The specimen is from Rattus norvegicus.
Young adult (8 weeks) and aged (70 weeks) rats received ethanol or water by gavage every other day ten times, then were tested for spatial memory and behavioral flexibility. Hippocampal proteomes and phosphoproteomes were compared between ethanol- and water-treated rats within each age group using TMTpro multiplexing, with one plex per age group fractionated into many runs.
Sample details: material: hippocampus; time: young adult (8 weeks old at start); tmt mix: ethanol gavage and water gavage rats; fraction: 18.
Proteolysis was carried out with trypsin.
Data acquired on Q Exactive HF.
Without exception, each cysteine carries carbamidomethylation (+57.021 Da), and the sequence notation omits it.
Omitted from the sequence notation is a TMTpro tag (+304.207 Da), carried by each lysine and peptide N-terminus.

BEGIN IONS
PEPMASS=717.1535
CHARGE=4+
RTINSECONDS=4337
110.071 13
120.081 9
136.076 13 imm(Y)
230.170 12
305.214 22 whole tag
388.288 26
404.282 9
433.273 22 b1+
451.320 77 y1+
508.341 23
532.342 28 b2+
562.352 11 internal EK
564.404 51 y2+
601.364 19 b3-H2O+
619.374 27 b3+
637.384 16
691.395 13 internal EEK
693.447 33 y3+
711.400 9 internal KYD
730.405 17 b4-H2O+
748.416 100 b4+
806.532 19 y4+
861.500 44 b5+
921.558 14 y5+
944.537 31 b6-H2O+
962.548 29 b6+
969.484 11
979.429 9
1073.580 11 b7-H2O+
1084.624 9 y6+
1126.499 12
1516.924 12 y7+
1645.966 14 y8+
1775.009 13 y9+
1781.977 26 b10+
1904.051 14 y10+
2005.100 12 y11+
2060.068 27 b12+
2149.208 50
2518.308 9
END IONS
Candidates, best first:
  QVSELTEEEKYDLELK (almost certain)
Chemical formula: C109[13C]21H212N22[15N]6O42 | Theoretical neutral mass: 2864.5841 Da | Bond coverage: 15 of 15 | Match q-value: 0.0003 | Measured neutral mass: 2864.585 Da